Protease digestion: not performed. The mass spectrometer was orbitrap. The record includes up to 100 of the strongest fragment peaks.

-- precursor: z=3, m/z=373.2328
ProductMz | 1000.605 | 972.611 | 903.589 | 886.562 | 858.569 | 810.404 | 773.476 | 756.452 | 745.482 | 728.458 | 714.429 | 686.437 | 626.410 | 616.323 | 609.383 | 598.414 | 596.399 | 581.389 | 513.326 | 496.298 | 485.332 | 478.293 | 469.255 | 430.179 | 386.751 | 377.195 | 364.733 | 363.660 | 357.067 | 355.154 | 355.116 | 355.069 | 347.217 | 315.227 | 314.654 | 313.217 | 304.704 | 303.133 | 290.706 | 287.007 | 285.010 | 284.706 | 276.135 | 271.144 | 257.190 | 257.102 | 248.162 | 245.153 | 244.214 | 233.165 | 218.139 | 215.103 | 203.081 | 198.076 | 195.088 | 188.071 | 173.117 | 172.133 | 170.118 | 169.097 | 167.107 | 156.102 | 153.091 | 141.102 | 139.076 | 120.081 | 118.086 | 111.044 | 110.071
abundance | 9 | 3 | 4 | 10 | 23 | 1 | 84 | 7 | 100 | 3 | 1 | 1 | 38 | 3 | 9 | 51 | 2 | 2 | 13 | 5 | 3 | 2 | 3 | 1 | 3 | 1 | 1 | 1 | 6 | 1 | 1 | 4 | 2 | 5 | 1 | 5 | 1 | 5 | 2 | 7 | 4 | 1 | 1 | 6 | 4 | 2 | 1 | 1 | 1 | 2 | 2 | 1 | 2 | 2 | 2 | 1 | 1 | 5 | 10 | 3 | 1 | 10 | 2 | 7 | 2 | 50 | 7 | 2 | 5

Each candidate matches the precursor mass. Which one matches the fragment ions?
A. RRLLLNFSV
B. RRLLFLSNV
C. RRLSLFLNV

The answer is C, RRLSLFLNV. Ion types: b and y; matched: 2 for A, 4 for B and 6 for C.

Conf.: 99%
Identified fragments: y1 (118.086); b4 (513.326); b5 (626.410); b6 (773.476); b7 (886.562); b8 (1000.605); y2-17 (215.103); b4-17 (496.298); b4-18(2+) (248.162); b5-17 (609.383); b5-18(2+) (304.704); b6-17 (756.452); a4 (485.332); a5 (598.414); a6 (745.482); a7 (858.569); a8 (972.611); immonium F (120.081)